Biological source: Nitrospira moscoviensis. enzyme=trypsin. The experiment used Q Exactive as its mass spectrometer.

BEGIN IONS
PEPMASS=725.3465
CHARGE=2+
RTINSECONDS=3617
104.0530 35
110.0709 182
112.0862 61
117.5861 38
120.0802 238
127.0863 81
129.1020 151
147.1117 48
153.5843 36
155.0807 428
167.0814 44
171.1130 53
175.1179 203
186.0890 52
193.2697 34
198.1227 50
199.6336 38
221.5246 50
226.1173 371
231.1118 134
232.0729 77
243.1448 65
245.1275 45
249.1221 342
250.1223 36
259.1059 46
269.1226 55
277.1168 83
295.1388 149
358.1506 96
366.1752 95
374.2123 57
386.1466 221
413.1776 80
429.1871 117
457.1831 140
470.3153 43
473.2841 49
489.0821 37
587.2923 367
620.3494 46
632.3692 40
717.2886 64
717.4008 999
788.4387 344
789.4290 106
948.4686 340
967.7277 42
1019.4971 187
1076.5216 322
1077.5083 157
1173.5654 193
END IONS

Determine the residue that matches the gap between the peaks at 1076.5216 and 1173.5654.
Gap 97.0438: proline (P), residue mass 97.0528.

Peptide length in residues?
A total of 13 residues.

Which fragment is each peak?
y1 at 175.12 | y3 at 374.21 | y4 at 473.28 | y5 at 620.35 | y6 at 717.40 | y7 at 788.44 | y8 at 948.47 | y9 at 1019.50 | y10 at 1076.52 | y11 at 1173.57 | y11 2+ at 587.29 | b2 at 277.12 | b2-H2O at 259.11 | b4-H2O at 413.18 | a2 at 249.12 | internal PG-CO at 127.09 | internal PG at 155.08 | internal PGA at 226.12 | internal AC(+57.02) at 232.07 | internal FP at 245.13 | internal PGAC(+57.02) at 386.15 | internal PGAC(+57.02)A at 457.18 | imm. R-NH3 at 112.09 | imm. F at 120.08

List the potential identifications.
EFPGAC(+57.02)APFVQAR (99%)

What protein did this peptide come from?
Uncharacterized protein (NITMOv2_1981, A0A0K2GBS0), residues 182 to 194.